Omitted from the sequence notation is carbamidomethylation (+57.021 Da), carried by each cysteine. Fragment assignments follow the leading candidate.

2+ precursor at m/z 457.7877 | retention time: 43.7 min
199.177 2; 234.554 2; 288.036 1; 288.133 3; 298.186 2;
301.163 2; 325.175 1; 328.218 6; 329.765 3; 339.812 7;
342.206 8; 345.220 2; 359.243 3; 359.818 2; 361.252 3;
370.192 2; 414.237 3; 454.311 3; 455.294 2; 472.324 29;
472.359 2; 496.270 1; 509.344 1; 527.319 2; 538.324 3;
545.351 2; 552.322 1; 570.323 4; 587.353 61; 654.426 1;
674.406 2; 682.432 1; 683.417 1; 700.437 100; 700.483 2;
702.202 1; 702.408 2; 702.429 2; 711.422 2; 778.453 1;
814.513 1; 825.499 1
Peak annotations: 359.243 [y3], 472.324 [y4], 587.353 [y5], 700.437 [y6], 328.218 [b3], 455.294 [y4-NH3], 570.323 [y5-NH3], 682.432 [y6-H2O], 683.417 [y6-NH3], 342.206 [y6-NH3 2+], 538.324 [b5-H2O]
Candidate peptides:
  TLLDLLAR (99%)
Modifications: none
Precursor mass error: +1.3 ppm
Explained intensity: 77%
Backbone bonds with an ion: 4 of 7
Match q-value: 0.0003
From protein: Acetylglutamate kinase (argB, Q576T8)
Location: 167-174
Species: Brucella abortus

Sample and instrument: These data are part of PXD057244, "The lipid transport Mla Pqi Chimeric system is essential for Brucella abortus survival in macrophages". This one is from Brucella abortus. Sample details: material: cell lysate; extract: Strep-tag affinity pull-down of MpcA (MagStrep XT beads). Cleaved with trypsin. What were the spectra measured on? timsTOF Pro.